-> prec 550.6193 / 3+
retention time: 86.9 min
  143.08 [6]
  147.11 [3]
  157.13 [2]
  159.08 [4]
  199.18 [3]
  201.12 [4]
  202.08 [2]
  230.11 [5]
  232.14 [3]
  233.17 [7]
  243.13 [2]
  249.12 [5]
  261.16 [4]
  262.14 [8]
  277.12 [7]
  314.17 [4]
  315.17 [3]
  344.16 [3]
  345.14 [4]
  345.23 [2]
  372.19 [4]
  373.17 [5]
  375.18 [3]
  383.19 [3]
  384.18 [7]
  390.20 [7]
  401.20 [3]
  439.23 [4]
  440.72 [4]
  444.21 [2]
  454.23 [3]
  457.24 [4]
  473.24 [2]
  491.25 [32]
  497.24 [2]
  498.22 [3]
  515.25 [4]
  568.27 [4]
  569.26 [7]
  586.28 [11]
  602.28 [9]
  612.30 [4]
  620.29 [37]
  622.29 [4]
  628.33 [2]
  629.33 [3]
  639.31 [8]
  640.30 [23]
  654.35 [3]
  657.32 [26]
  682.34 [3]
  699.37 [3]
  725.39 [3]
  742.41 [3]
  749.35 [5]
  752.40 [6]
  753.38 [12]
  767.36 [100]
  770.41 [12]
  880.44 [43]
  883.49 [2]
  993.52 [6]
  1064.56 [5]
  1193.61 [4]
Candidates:
* AANSLEALIFETQDK (prob. 75%)
Precursor neutral mass: 1648.836 Da
Matched peaks:
767.36 → y(6)
880.44 → y(7)
620.29 → y(5)
491.25 → y(4)
657.32 → b(7)
640.30 → b(7)-NH3
770.41 → b(8)
753.38 → b(8)-NH3
586.28 → b(6)
602.28 → y(5)-H2O
639.31 → b(7)-H2O
262.14 → y(2)
233.17 → int IF-CO
390.20 → y(3)
384.18 → y(6)++
277.12 → int FE
569.26 → b(6)-NH3
993.52 → y(8)
143.08 → b(2)
752.40 → b(8)-H2O
230.11 → int TQ
249.12 → int FE-CO
1064.56 → y(9)
749.35 → y(6)-H2O
373.17 → y(3)-NH3
261.16 → int IF
345.14 → int TQD
201.12 → int SL
314.17 → int LEA
440.72 → y(7)++
439.23 → b(5)-H2O
568.27 → b(6)-H2O
372.19 → y(3)-H2O
457.24 → b(5)
1193.61 → y(10)
629.33 → a(7)
401.20 → int SLEA
344.16 → b(4)
315.17 → int NSL
147.11 → y(1)
375.18 → y(6)-H2O++
742.41 → a(8)
202.08 → int NS
444.21 → int NSLE
473.24 → y(4)-H2O
883.49 → b(9)
243.13 → int LE

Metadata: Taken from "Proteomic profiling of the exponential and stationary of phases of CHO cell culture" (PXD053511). Sample source (organism): Cricetulus griseus. Proteolysis was carried out with trypsin. Setup: Orbitrap Eclipse, HCD.